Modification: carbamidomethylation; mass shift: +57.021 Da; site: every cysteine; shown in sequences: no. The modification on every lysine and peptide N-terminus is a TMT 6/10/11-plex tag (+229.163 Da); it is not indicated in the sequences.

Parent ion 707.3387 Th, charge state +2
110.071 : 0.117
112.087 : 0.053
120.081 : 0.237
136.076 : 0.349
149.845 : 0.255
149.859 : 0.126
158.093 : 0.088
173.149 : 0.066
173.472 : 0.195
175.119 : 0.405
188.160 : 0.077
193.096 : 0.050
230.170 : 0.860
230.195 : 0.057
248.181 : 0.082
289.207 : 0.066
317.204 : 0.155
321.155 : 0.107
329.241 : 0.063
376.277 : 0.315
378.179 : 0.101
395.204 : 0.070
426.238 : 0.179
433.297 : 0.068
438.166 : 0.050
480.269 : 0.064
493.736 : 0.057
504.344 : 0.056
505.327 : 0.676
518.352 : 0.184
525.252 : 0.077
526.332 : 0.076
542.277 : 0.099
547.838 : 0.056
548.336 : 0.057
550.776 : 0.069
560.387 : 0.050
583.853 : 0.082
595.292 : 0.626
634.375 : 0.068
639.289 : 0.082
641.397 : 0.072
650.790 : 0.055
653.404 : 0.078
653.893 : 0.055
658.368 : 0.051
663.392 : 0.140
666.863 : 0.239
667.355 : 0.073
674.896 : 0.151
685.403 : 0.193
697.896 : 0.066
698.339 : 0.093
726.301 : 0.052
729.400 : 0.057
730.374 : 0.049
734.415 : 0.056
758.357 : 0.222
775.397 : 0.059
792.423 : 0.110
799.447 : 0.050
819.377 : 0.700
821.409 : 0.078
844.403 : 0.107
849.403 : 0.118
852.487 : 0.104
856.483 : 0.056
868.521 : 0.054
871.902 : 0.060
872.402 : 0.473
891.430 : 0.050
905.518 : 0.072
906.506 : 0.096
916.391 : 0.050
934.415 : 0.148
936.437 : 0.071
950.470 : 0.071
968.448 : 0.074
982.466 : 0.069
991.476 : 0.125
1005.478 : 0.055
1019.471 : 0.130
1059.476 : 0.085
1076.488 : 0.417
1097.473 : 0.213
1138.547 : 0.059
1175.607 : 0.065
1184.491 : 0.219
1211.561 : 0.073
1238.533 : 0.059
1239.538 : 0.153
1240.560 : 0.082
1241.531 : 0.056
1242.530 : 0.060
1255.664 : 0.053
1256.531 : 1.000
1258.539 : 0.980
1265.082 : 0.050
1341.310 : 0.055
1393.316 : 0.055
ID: SYDYNFGYR 99%
Chemical formula: C63[13C]4H89N14[15N]O19
Monoisotopic mass: 1412.6564 Da
Bond coverage: 8 of 8
From protein: Uncharacterized protein (CHLRE_13g577352v5, A0A2K3D081)
Location: 634-642
Measured neutral mass: 1412.663 Da
Residues the ladder does not order: none
Peak labels: 175.119 [y1]; 395.204 [y3]; 542.277 [y4]; 819.377 [y6]; 934.415 [y7]; 1097.473 [y8]; 317.204 [b1]; 480.269 [b2]; 595.292 [b3]; 758.357 [b4]; 872.402 [b5]; 1019.471 [b6]; 1076.488 [b7]; 1239.538 [b8]; 158.093 [y1-NH3]; 321.155 [y2-NH3]; 378.179 [y3-NH3]; 525.252 [y4-NH3]; 639.289 [y5-NH3]; 916.391 [y7-H2O]; 1059.476 [b7-NH3]; 289.207 [a1]; 844.403 [a5]; 991.476 [a6]; 1211.561 [a8]; 698.339 [precursor-H2O(2+)]; 112.087 [immonium R-NH3]; 120.081 [immonium F]; 136.076 [immonium Y]; 230.170 [whole tag]

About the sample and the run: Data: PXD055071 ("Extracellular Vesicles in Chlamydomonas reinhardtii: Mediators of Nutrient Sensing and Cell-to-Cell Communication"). The sample derives from Chlamydomonas reinhardtii. The sample: material: extracellular vesicles from culture medium. The protease used was trypsin. Which instrument and fragmentation? Orbitrap Fusion and HCD.